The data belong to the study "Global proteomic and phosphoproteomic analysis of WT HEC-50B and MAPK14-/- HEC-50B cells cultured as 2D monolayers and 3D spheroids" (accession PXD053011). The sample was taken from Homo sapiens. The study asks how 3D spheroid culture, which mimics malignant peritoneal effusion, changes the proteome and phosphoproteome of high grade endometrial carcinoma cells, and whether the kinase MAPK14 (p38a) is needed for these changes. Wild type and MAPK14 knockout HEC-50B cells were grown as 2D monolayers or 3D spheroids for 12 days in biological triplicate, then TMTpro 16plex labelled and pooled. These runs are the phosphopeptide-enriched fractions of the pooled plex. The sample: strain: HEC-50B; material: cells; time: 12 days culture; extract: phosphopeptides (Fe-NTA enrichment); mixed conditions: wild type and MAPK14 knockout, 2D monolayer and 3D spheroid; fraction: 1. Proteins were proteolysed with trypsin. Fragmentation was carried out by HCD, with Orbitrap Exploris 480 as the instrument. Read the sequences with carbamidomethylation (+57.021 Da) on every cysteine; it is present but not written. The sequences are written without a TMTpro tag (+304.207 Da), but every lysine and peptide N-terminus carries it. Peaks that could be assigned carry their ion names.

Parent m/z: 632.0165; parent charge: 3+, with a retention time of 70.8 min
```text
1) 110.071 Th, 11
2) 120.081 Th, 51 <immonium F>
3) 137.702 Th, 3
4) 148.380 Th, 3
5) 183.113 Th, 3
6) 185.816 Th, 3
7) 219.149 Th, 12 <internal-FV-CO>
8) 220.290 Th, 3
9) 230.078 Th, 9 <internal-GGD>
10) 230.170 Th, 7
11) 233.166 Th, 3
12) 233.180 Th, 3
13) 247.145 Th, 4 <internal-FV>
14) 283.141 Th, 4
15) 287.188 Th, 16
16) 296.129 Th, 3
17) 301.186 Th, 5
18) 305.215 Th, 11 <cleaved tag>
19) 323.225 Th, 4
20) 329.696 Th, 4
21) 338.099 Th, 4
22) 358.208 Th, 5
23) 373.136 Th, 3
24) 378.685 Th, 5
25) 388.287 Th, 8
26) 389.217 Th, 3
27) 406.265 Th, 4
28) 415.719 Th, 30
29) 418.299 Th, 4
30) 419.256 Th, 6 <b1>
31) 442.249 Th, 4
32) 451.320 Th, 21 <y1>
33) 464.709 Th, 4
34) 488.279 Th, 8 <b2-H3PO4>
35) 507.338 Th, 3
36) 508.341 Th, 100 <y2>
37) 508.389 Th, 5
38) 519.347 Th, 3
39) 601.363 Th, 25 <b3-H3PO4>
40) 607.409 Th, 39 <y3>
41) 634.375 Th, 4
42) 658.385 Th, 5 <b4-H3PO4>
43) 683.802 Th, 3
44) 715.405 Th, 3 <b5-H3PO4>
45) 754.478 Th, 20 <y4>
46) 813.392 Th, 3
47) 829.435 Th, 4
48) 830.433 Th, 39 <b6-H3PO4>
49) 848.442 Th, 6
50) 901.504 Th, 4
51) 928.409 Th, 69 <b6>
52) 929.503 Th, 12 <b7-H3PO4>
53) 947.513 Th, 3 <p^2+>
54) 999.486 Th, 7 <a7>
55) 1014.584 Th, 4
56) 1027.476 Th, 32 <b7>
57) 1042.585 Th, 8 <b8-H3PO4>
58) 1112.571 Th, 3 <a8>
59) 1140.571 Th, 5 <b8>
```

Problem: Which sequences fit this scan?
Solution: NS(ph)LGGDVLFVGK
Estimated probability: 99%

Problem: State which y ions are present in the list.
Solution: y1, y2, y3 and y4.

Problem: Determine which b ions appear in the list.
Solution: b1, b6, b7 and b8.